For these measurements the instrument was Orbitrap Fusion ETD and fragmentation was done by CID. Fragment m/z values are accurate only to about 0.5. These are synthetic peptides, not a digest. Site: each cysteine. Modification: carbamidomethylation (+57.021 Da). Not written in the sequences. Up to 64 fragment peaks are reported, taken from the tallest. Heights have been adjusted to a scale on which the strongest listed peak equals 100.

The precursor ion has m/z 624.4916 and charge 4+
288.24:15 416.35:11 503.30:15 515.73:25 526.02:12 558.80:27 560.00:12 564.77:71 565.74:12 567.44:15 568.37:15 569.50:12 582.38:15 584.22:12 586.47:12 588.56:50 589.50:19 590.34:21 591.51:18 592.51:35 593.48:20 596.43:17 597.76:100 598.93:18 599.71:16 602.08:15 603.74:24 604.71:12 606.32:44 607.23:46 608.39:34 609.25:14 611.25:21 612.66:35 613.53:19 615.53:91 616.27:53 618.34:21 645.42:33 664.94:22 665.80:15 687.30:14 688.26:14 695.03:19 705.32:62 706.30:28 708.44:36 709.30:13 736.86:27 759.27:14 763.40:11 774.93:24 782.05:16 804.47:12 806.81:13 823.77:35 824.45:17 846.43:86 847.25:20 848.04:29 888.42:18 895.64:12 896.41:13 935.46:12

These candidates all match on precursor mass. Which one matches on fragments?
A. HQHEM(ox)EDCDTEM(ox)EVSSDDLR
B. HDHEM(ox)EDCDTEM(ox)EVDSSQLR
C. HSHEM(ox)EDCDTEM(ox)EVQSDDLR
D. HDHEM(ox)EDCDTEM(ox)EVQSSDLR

The answer is B.

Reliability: firm, 99%
Fragment assignments:
288.24,y2
416.35,y3
503.30,y4
564.77,b13+++
590.34,y5
597.76,b14+++
687.30,y6-H2O
705.32,y6
706.30,y6 13C
708.44,b11++
782.05,b12++
804.47,y7
846.43,b13++